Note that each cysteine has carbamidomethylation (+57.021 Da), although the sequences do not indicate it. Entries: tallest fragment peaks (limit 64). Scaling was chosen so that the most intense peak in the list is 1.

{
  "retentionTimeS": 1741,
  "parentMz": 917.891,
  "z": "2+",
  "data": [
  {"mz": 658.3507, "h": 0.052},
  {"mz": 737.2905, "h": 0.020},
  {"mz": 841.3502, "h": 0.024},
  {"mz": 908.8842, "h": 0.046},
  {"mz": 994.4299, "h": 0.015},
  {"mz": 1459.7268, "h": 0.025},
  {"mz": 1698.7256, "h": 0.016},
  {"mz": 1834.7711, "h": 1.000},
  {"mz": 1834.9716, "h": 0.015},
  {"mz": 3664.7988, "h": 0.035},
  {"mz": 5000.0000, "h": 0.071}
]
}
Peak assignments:
y6+ 737.2905
y9+ 994.4299
b7+ 841.3502
parent-H2O++ 908.8842
parent+ 1834.7711
Potential peptides:
#1 HECAETLGSIGTDECR: low

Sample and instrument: Origin (species): Adineta vaga. The sample: material: whole animal soluble protein extract. The peptides come from proteins digested with trypsin. Measurements were performed with timsTOF Pro as the instrument.